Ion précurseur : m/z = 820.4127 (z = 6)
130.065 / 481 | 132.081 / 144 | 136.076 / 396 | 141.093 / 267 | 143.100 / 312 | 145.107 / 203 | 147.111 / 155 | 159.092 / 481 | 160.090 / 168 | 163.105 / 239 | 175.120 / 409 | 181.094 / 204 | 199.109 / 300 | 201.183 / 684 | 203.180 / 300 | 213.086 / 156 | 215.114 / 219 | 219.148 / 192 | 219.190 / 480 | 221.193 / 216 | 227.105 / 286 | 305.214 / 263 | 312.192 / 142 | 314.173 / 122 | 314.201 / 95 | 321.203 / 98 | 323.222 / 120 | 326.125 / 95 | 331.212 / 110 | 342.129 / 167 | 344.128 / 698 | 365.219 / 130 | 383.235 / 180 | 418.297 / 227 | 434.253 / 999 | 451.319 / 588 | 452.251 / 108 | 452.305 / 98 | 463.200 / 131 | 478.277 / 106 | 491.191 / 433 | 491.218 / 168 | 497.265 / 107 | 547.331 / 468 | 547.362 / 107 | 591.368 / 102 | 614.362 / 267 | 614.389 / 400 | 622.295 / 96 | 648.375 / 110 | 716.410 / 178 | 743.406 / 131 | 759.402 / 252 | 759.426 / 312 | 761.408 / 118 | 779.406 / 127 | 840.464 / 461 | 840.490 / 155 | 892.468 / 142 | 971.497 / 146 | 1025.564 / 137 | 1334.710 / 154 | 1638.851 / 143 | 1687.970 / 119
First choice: [iTRAQ8plex]-EIPDPDAK[iTRAQ8plex]K[iTRAQ8plex]PEDWDDEEDGEWTAPTIANPEYK[iTRAQ8plex]
P(correct): 90%
Mods: an iTRAQ 8-plex tag on the N-terminus, an iTRAQ 8-plex tag on K8, an iTRAQ 8-plex tag on K9 and an iTRAQ 8-plex tag on K32; Theoretical neutral mass: 4916.4591 Da; Precursor mass error: -5.4 ppm; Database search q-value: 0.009
Peaks accounted for: y1 = 451.32; y2 = 614.39; y4 = 840.46; y6 = 1025.56; b1 = 434.25; b2 = 547.33; b4 = 759.43; b6 = 971.50; PTI internal = 312.19; PED internal = 342.13; immonium Y = 136.08; immonium W = 159.09; whole tag = 305.21

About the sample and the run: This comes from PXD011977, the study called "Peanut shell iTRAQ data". In terms of species, the sample is from Arachis hypogaea. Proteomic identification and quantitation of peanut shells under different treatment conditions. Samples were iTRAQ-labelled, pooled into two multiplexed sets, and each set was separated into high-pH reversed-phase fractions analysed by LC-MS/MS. Sample details: run type: fraction series; material: shell; extract: high-pH reversed-phase peptide fraction; itraq channels: mixed treatment conditions. Digest: trypsin. Run on TripleTOF 5600.